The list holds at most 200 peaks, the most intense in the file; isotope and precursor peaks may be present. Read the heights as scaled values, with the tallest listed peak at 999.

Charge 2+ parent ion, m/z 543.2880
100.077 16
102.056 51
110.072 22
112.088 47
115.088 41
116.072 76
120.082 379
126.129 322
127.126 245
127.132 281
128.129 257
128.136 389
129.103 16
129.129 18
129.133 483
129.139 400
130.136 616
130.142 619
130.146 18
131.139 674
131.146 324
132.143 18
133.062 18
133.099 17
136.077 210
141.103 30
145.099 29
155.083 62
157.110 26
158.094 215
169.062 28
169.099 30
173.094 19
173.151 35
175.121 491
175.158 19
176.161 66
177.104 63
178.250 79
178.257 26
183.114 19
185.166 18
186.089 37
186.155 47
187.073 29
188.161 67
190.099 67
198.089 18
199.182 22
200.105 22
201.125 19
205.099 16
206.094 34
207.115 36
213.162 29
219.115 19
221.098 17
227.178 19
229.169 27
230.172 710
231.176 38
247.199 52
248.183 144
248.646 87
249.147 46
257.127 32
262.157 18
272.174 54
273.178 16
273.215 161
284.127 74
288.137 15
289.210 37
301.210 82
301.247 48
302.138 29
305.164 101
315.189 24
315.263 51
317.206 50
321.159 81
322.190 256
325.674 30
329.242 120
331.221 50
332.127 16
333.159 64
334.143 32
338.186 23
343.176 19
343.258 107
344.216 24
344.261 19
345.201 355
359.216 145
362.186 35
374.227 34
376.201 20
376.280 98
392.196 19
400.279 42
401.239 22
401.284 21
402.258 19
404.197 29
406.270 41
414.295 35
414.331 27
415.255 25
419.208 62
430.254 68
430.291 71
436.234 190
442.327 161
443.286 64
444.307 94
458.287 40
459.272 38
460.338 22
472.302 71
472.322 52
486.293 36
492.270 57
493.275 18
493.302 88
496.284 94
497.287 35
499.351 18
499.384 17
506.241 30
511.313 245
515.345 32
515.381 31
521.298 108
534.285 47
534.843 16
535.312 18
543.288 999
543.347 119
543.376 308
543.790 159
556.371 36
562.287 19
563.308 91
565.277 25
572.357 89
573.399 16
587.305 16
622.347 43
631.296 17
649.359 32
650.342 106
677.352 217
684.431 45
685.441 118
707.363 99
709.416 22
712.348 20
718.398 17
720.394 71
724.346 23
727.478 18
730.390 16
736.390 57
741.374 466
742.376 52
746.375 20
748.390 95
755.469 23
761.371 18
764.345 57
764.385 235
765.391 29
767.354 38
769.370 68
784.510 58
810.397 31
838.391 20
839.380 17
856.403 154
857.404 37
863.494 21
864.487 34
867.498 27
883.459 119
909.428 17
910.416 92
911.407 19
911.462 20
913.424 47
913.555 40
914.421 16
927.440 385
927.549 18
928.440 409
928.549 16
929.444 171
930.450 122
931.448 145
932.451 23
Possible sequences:
1) [TMT6plex]-SGFEGGFR (99%)
Elemental formula: C46[13C]4H73N12[15N]O14
Matched intensity: 51%
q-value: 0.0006
Protein match: Zinc-finger domain-containing protein (Dhaf_1113, B8FZU9)
Residues: 311-318
Measured neutral mass: 1084.561 Da
Residues whose order the peaks leave open: none
Annotation: 175.121 -> y1; 322.190 -> y2; 436.234 -> y4; 565.277 -> y5; 712.348 -> y6; 769.370 -> y7; 317.206 -> b1; 374.227 -> b2; 521.298 -> b3; 650.342 -> b4; 707.363 -> b5; 764.385 -> b6; 911.462 -> b7; 157.110 -> y1-H2O; 158.094 -> y1-NH3; 305.164 -> y2-NH3; 362.186 -> y3-NH3; 419.208 -> y4-NH3; 746.375 -> b6-H2O; 289.210 -> a1; 493.302 -> a3; 622.347 -> a4; 736.390 -> a6; 883.459 -> a7; 534.285 -> parent-H2O^2; 543.288 -> parent^2; 334.143 -> internal GFE; 102.056 -> E immonium; 112.088 -> R-NH3 immonium; 120.082 -> F immonium; 230.172 -> tag ion; 126.129 -> tag reporter; 127.126 -> tag reporter; 127.132 -> tag reporter; 128.129 -> tag reporter; 128.136 -> tag reporter; 129.129 -> tag reporter; 129.133 -> tag reporter; 129.139 -> tag reporter; 130.136 -> tag reporter; 130.142 -> tag reporter; 130.146 -> tag reporter; 131.139 -> tag reporter; 131.146 -> tag reporter; 132.143 -> tag reporter M+1; 231.176 -> tag ion M+1; 543.790 -> parent^2 M+1; 765.391 -> b6 M+1

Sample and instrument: Origin (species): Desulfitobacterium hafniense DCB-2. Sample details: strain: DCB-2; material: cells; extract: OFF-Gel peptide fraction; fraction: 06. Digestion was done with trypsin. Spectra were acquired by HCD fragmentation; the instrument was Orbitrap Fusion Lumos.